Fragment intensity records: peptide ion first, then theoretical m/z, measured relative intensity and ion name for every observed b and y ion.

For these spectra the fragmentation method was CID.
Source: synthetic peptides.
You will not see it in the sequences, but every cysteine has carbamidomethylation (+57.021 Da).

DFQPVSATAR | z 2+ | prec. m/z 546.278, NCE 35
175.119	20	y1
246.156	10	y2
263.103	90	b2
302.674	10	y6^2
347.204	30	y3
351.201	20	y7^2
391.161	240	b3
415.230	250	y8^2
418.241	40	y4
488.214	90	b4
505.273	90	y5
587.282	50	b5
604.341	50	y6
674.314	30	b6
701.394	999	y7
745.352	20	b7
829.453	60	y8
846.399	10	b8
917.436	10	b9

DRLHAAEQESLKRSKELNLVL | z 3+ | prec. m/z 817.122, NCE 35
525.752	77	b9^2
569.268	77	b10^2
664.353	77	b6
700.424	77	y6
764.956	38	y13^2
767.908	999	b13^2
793.395	77	b7
875.471	192	b15^2
939.993	192	b16^2
996.535	231	b17^2
1050.496	77	b9
1053.556	77	b18^2
1089.616	77	y19^2
1110.098	115	b19^2

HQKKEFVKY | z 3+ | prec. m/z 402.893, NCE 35
182.081	230	y1
261.661	210	b4^2
266.125	100	b2
310.176	70	y2
326.182	80	b5^2
343.181	10	y5^2
394.220	250	b3
409.245	30	y3
449.251	180	b7^2
471.276	80	y7^2
513.298	999	b8^2
522.315	609	b4
535.306	60	y8^2
556.313	90	y4
651.357	10	b5
685.356	90	y5
798.426	20	b6
897.494	60	b7

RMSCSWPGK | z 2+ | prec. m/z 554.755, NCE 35
204.134	60	y2
301.187	480	y3
404.665	20	b6^2
481.702	40	b8^2
487.266	30	y4
535.212	60	b4
574.298	10	y5
622.244	100	b5
808.323	999	b6
821.361	20	y7
952.402	20	y8
962.397	120	b8

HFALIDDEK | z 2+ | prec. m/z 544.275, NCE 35
276.155	290	y2
285.135	509	b2
356.172	60	b3
391.182	140	y3
469.256	110	b4
506.209	70	y4
582.340	100	b5
619.293	120	y5
697.367	180	b6
732.377	190	y6
803.415	999	y7
812.394	749	b7
941.436	120	b8
950.483	390	y8

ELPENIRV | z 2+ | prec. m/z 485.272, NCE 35
243.134	70	b2
274.187	90	y2
340.187	30	b3
364.208	999	y6^2
387.271	40	y3
426.732	210	b7^2
501.314	20	y4
630.357	10	y5
727.410	230	y6
840.494	30	y7
852.457	20	b7

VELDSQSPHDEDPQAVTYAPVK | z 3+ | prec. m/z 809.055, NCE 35
229.118	20	b2
342.202	20	b3
343.234	40	y3
414.271	30	y4
457.229	20	b4
537.303	370	y10^2
577.334	60	y5
594.817	10	y11^2
672.320	40	b6
676.784	50	b12^2
678.382	210	y6
759.352	30	b7
777.451	150	y7
785.381	60	y14^2
789.339	70	b14^2
824.858	110	b15^2
833.907	130	y15^2
848.488	120	y8
874.392	100	b16^2
877.423	180	y16^2
924.916	20	b17^2
941.453	60	y17^2
976.546	30	y9
984.969	210	y18^2
1006.448	20	b18^2
1042.482	410	y19^2
1073.599	100	y10
1090.493	80	b20^2
1099.024	999	y20^2
1140.027	20	b21^2
1163.545	50	y21^2
1188.626	20	y11
1352.560	130	b12

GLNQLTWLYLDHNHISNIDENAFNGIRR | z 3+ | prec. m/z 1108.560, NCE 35
413.214	13	b4
444.304	13	y3
474.262	40	y8^2
501.326	40	y4
526.298	40	b5
538.783	216	y9^2
596.297	27	y10^2
615.369	27	y5
627.346	40	b6
652.839	40	y11^2
709.860	54	y12^2
753.376	216	y13^2
762.437	40	y6
784.896	27	b13^2
809.918	95	y14^2
813.425	27	b7
833.474	27	y7
853.426	27	b14^2
878.448	122	y15^2
909.968	54	b15^2
926.509	95	b8
935.469	135	y16^2
947.517	54	y8
953.484	27	b16^2
1003.999	999	y17^2
1010.505	54	b17^2
1061.512	324	y18^2
1067.047	189	b18^2
1076.560	675	y9
1089.573	135	b9
1118.054	40	y19^2
1124.561	40	b19^2
1191.587	149	y10
1199.586	607	y20^2
1202.657	54	b10
1256.128	607	y21^2
1304.671	54	y11
1317.684	54	b11
1349.168	554	y22^2
1355.156	27	b23^2
1399.692	661	y23^2
1418.714	13	y12
1440.689	13	b25^2
1454.743	40	b12
1456.234	216	y24^2
1505.745	27	y13
1520.263	27	y25^2
1568.786	54	b13
1575.281	81	b27^2
1705.844	27	b14
1818.929	40	b15